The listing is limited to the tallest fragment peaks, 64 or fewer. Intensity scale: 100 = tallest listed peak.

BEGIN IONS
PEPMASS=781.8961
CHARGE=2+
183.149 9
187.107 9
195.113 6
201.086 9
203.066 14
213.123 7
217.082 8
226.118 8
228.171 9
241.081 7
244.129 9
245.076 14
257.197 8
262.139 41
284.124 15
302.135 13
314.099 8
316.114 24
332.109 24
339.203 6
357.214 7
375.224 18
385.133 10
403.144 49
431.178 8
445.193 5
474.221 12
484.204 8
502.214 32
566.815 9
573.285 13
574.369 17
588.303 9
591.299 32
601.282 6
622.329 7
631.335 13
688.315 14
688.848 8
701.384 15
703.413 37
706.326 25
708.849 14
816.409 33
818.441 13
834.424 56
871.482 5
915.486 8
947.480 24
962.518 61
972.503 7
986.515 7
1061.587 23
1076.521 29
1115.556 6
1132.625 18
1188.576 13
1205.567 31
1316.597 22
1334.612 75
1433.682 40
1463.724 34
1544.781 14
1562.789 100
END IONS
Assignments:
mz,ion
1562.789,parent
962.518,y8
834.424,y7
403.144,int(SDEA)
262.139,y2
1463.724,y13
816.409,y7-18
591.299,y5
502.214,b5
706.326,y6
316.114,int(DEA)
332.109,int(SDE)
1061.587,y9
375.224,y3
1132.625,y10
284.124,b3-18
245.076,int(DE)
203.066,int(SD)
708.849,b13^2
688.315,y6-18
573.285,y5-18
302.135,b3
631.335,y11^2
1188.576,b11
474.221,a5
228.171,int(VK)
201.086,int(EA)
566.815,y10^2
244.129,y2-18
187.107,b2
257.197,int(KK)
431.178,b4
688.848,y12^2
484.204,b5-18
217.082,int(SE)
314.099,int(SDE-18)
622.329,y11-18^2
972.503,b9
357.214,y3-18
601.282,b6
445.193,int(DSEL)
Leading candidate: VSDEAVKKDSELDK [99%]
Mods: none | Formula: C65H111N17O27 | Explained intensity: 67% | Bond coverage: 12 of 13 | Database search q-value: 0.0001 | Precursor neutral mass: 1561.778 Da | Order taken from the database: S10-E11

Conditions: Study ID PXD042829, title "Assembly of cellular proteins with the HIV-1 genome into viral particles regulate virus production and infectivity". The analysed material came from Homo sapiens. The sample: strain: SupT1; material: Flag immunoprecipitate from cell lysate. Enzyme used for proteolysis: trypsin. Instrument used: Q Exactive. Note that fragments of known charge are reported as if singly charged.